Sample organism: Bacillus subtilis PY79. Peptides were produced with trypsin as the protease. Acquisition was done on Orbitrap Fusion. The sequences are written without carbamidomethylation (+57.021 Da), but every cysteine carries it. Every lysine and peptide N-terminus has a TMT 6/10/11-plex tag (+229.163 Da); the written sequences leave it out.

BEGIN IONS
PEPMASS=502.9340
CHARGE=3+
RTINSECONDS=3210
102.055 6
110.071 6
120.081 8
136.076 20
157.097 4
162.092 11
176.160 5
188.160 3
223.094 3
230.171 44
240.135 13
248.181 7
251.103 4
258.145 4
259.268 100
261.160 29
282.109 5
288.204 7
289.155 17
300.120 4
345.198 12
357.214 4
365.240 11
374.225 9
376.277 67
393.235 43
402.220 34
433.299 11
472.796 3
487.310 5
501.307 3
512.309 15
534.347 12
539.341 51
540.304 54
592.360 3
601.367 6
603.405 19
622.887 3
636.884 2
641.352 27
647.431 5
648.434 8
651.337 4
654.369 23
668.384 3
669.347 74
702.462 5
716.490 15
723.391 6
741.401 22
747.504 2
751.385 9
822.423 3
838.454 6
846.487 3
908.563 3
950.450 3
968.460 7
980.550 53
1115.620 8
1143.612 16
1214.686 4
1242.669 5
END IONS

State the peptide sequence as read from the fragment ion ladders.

The neutral mass of the precursor (m/z 502.9340, 3+) is 1505.780 Da.

The y-ion series, read from the C-terminus, with a start of 19.018 (water plus a proton):
y1 376.277: +357.259 = K(+229.16)
y2 539.341: +163.064 = Y
y3 654.369: +115.028 = D
y4 741.401: +87.032 = S
y5 838.454: +97.053 = P
End of the y ladder to MH+: 668.33 = a gap (residues unknown)

b ions in order from the N-terminus, measured from a proton (1.007):
b1 393.235: +392.228 = Y with the terminal +229.16
b2 540.304: +147.069 = F
b3 669.347: +129.043 = E
b ion 968.460: +299.113 = a gap (residues unknown)
Last b -> MH+ - H2O (whole peptide): 520.32 = perhaps K(+229.16) + Y (order unknown)

Calculated mass 1505.781 Da; matched peptide YFEPSDYK.

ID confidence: high, 99%
Peak identities: immonium E (102.055), immonium F (120.081), immonium Y (136.076), whole tag (230.171), internal-PSD-H2O (282.109), internal-PSD (300.120), a1 (365.240), y1 (376.277), b1 (393.235), a2 (512.309), y2 (539.341), b2 (540.304), a3 (641.352), b3-H2O (651.337), y3 (654.369), b3 (669.347), y4-H2O (723.391), y4 (741.401), y5 (838.454), b6-H2O (950.450), b6 (968.460)